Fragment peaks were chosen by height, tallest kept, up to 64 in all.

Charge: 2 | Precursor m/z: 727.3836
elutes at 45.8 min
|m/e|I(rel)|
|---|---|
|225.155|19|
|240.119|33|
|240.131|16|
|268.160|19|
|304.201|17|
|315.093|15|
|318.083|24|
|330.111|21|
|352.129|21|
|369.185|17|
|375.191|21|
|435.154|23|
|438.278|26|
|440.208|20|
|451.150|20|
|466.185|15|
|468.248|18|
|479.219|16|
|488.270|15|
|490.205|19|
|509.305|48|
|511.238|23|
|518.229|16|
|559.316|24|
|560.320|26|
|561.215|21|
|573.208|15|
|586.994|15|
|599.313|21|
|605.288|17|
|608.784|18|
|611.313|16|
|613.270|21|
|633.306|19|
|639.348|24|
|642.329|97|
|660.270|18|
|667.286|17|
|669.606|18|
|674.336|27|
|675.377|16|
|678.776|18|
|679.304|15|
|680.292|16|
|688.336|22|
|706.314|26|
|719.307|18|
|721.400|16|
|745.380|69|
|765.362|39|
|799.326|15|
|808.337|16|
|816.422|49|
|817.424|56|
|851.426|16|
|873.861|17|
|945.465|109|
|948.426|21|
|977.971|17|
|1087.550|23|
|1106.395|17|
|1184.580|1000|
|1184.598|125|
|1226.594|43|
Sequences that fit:
1. VAVPAAEAADALAER (99%)
PTMs: none; Monoisotopic mass: 1452.7573 Da; Explained intensity: 22%; Cleavages seen: 9 of 14; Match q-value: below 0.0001; Observed mass: 1452.753 Da; Stretches of unproven order: V1-A2, A11-R15
Marked peaks:
559.316 → y5
674.336 → y6
745.380 → y7
816.422 → y8
945.465 → y9
1087.550 → y11
1184.598 → y12
642.329 → y13 2+
438.278 → b5
509.305 → b6

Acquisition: Protease for the digest: trypsin.